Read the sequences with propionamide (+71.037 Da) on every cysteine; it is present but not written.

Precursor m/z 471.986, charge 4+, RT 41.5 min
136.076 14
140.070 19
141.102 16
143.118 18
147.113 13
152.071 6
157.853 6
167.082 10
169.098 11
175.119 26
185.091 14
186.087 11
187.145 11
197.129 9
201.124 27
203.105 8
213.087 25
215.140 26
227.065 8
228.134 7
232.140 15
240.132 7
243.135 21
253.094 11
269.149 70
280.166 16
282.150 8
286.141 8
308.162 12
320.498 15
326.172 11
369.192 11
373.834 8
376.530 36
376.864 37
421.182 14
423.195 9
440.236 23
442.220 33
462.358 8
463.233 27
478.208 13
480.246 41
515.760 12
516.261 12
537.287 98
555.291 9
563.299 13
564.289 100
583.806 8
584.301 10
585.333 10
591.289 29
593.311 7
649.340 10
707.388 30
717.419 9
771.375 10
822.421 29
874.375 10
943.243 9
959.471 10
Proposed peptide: ETLEDGLPAHDGLPAHGR (almost certain, 99%)
Modified residues: none; Bond coverage: 11 of 17; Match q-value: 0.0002; From protein: heme oxygenase (biliverdin-producing) (HMOX2, F1MTY9); Organism: Bos taurus; Measured neutral mass: 1883.915 Da
Explained peaks:
  141.102 internal-PA-CO
  169.098 internal-PA
  175.119 y1
  187.145 internal-TL-CO
  197.129 internal-TL-H2O
  203.105 a2
  213.087 b2-H2O
  215.140 internal-TL
  232.140 y2
  243.135 internal-LE
  253.094 internal-HD
  269.149 y5(2+)
  286.141 internal-DGL
  320.498 y9(3+)
  326.172 b3-H2O
  376.530 y11(3+)
  376.864 y11(3+) M+1
  421.182 internal-PAHD
  423.195 internal-HDGL
  440.236 y4
  478.208 internal-PAHDG
  480.246 y9(2+)
  515.760 y10(2+)
  516.261 y10(2+) M+1
  537.287 y5
  564.289 y11(2+)
  591.289 internal-PAHDGL
  649.340 y13(2+)
  707.388 y7
  771.375 y15(2+)
  822.421 y8
  959.471 y9

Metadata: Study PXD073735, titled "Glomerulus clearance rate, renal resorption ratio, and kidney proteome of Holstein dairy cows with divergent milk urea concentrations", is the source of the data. Sample origin: Bos taurus. The proteins underwent trypsin digestion. Note that the instrument was Q Exactive HF.